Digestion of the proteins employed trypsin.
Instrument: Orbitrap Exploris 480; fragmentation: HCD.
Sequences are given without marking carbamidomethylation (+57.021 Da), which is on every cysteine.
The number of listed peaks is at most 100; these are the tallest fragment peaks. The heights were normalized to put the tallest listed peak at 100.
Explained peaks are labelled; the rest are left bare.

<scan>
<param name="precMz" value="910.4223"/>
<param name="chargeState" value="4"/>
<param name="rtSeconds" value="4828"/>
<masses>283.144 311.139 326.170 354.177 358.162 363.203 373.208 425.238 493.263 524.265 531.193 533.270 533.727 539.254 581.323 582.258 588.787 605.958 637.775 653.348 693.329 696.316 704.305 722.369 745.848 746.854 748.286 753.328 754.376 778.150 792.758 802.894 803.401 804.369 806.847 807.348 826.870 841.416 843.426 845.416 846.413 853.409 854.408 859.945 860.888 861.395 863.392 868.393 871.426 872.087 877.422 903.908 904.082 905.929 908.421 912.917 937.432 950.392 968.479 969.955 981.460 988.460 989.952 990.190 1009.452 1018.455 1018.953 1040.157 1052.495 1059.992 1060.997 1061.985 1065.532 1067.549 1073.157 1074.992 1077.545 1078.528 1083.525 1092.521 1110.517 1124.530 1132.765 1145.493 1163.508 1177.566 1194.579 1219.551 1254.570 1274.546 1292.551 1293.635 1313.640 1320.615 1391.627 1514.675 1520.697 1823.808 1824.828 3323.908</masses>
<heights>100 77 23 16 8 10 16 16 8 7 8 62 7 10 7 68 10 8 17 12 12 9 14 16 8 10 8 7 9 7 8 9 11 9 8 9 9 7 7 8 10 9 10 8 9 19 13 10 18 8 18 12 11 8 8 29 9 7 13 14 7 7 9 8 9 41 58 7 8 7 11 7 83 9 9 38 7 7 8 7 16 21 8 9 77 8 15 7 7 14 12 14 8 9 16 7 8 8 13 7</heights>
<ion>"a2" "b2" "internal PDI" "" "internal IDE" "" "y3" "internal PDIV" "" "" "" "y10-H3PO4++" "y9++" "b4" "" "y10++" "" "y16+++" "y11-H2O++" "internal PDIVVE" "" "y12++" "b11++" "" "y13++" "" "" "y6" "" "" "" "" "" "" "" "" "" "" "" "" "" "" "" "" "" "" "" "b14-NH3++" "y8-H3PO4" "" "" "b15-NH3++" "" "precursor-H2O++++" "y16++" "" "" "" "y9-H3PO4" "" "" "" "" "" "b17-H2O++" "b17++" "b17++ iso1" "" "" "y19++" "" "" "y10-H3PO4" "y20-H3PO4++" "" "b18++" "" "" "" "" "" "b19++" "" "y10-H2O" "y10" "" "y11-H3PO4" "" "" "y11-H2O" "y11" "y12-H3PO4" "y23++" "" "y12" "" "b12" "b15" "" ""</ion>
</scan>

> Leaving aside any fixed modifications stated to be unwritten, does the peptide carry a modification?
Yes. Reportable: phosphorylation on S28.

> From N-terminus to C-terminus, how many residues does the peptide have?
It contains 31 residues.

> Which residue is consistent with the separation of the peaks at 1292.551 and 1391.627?
For a gap of 99.076, the match is valine (V), with residue mass 99.068.

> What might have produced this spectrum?
FYIDESEEKEHLMTAPDIVVEPPSERGS(ph)PEK
Match confidence: 98%

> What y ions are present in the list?
y3, y6, y9, y10, y11, y12, y13, y16, y19 and y23.

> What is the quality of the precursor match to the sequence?
theoretical_mz=910.4207; error=+1.8 ppm.

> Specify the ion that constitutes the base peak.
The ion observed at m/z 283.144 is a2. It represents the first 2 residues (FY), charge 1+, minus CO.